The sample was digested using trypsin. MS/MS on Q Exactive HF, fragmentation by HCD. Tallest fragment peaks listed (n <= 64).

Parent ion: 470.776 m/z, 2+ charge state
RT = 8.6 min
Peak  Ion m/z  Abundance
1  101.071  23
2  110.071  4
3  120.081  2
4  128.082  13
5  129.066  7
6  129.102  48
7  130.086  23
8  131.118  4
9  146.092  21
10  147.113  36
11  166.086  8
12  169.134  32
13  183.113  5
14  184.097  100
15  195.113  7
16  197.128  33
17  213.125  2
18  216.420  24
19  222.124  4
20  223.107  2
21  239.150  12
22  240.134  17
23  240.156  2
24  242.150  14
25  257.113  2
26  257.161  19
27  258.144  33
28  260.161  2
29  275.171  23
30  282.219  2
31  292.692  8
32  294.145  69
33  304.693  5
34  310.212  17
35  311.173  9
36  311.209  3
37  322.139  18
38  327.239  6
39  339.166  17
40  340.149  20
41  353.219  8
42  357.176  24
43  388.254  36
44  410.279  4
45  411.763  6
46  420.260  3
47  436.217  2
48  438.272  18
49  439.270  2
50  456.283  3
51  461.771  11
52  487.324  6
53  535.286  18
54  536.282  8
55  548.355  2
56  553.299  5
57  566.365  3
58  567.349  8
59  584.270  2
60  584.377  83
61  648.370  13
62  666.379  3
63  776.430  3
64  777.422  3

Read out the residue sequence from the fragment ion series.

The precursor appears at m/z 470.776 with charge 2+; its neutral mass is 939.537 Da.

In the y series, reading runs from the C-terminus and begins at water plus a proton (19.018):
y1 147.113: +128.095 = K
y2 275.171: +128.058 = Q
y3 388.254: +113.083 = L/I
y4 487.324: +99.070 = V
y5 584.377: +97.053 = P
Last y ion to whole peptide (MH+): 356.17 = unidentified residues

From the N-terminus, the b series, with one proton (1.007) as its origin:
b(n) 357.176: +356.169 = unidentified residues
b(n) 553.299: +196.123 = a gap consistent with P + V
b(n) 666.379: +113.080 = L/I
Gap between the last b ion and the whole peptide (MH+, less water): 256.16 = a gap consistent with K + Q

Putting the steps together: [gap 356.169]PVLQK. This is not a full sequence. L = Leu or Ile.

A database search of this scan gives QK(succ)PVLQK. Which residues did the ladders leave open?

Gap 356.169 -> QK(succ) (356.170)
Its calculated mass is 939.539 Da, and the precursor gives 939.537.

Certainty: 0.99
Fragment ions: 584.377 -> y5+ | 129.102 -> y1-H2O+ | 388.254 -> y3+ | 147.113 -> y1+ | 258.144 -> y2-NH3+ | 197.128 -> PV internal | 169.134 -> PV-CO internal | 357.176 -> b2+ | 130.086 -> y1-NH3+ | 275.171 -> y2+ | 101.071 -> a1+ | 340.149 -> b2-NH3+ | 257.161 -> y2-H2O+ | 438.272 -> PVLQ internal | 535.286 -> b4-H2O+ | 310.212 -> PVL internal | 339.166 -> b2-H2O+ | 242.150 -> LQ internal | 648.370 -> b5-H2O+ | 461.771 -> precursor-H2O++ | 292.692 -> y5++ | 567.349 -> y5-NH3+ | 487.324 -> y4+ | 553.299 -> b4+ | 776.430 -> b6-H2O+ | 666.379 -> b5+ | 436.217 -> b3-H2O+